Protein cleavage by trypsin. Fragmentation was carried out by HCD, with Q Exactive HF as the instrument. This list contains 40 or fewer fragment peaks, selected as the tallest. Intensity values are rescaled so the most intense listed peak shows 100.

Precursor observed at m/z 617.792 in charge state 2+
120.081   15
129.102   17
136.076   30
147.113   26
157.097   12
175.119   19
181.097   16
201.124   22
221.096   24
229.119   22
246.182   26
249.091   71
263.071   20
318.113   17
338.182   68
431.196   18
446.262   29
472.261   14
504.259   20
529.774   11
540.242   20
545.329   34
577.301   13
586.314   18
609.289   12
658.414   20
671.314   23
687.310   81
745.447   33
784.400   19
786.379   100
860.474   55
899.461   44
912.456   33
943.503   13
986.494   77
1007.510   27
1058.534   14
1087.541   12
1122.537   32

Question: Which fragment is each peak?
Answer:
- 120.08: immonium F
- 136.08: immonium Y
- 175.12: y_1
- 201.12: int SI
- 221.10: a_2
- 249.09: b_2
- 318.11: b_3-H2O
- 338.18: y_2
- 431.20: b_4-H2O
- 540.24: y_4
- 687.31: y_5
- 786.38: y_6
- 899.46: y_7
- 986.49: y_8
- 1087.54: y_9

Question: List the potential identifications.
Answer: M[Oxidation]TSIVFSDYR
Posterior probability: 0.99

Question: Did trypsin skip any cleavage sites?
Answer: No missed sites.

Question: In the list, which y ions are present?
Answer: y1, y2, y4, y5, y6, y7, y8 and y9.